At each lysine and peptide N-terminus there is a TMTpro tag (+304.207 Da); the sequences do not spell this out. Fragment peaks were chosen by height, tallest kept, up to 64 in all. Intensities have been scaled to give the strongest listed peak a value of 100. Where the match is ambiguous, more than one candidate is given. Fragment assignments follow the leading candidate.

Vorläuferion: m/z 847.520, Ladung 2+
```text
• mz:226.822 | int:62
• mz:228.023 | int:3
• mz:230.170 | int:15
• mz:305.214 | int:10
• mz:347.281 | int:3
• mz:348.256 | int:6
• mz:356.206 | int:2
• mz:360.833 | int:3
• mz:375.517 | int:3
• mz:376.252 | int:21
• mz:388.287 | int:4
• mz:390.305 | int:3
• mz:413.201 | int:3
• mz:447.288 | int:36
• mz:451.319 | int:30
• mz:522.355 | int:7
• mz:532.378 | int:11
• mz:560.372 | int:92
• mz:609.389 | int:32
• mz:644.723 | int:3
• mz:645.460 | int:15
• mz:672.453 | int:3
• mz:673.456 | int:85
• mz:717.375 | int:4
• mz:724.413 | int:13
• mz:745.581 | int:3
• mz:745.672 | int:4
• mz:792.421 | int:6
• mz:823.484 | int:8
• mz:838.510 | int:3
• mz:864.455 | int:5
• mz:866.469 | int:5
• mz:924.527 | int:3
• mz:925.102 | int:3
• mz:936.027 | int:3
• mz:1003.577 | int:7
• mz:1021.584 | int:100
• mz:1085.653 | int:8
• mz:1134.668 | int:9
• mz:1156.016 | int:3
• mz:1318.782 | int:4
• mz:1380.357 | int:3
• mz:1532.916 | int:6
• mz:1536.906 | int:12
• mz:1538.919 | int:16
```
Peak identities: 451.319 y1; 522.355 y2; 609.389 y3; 724.413 y4; 823.484 y5; 924.527 y6; 1021.584 y7; 1134.668 y8; 1318.782 y10; 376.252 b1; 447.288 b2; 560.372 b3; 673.456 b4; 1085.653 b8; 1003.577 y7-H2O; 348.256 a1; 532.378 a3; 645.460 a4; 838.510 p-H2O 2+; 413.201 int. PTVD; 305.214 intact tag
Best hit: AALIPTVDSAK [99%]
Monoisotopic mass: 1693.0271 Da; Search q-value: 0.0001; Observed mass: 1693.025 Da; Order not shown by the fragments: none

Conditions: The proteins were cleaved with trypsin. Instrument | Orbitrap Fusion Lumos.